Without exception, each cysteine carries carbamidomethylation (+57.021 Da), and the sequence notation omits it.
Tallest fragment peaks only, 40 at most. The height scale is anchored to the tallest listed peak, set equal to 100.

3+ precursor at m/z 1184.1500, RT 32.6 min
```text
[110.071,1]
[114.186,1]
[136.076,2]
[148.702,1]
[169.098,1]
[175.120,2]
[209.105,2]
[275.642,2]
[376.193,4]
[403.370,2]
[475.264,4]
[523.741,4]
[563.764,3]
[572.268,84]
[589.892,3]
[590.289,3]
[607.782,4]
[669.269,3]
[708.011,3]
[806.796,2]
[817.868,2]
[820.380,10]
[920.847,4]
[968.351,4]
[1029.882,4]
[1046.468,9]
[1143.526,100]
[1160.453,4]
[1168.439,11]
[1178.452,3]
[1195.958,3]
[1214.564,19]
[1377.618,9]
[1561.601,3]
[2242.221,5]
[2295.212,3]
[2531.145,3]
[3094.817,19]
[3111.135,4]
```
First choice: AHEGEGEEETENNDSETAENYAPPETEDVSNR as its M+1 isotope
Confidence: 0.90
Modified residues: none | Elemental formula: C141H209N41O67 | Monoisotopic mass: 3548.4207 Da | Bond coverage: 12 of 31 | Source protein: Sperm acrosome membrane-associated protein 1 (SPACA1, Q9HBV2) | Residues: 42-73 | Order not fixed by the main ion series: A1-H2, E3-E9, T10-E19, P24-E25, T26-E27, S30-N31
Assignments:
Imm-H: 110.071
Imm-Y: 136.076
AP internal: 169.098
y1: 175.120
b2: 209.105
y3: 376.193
y4: 475.264
y9^2: 523.741
y10^2: 572.268
y5: 590.289
y11^2: 607.782
PPETED internal: 669.269
y7: 820.380
b17-H2O^2: 920.847
b9: 968.351
b19^2: 1029.882
y9: 1046.468
y10: 1143.526
b21^2: 1168.439
y11: 1214.564
y12: 1377.618

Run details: The biological material was derived from Homo sapiens. Note that fragmentation was by HCD.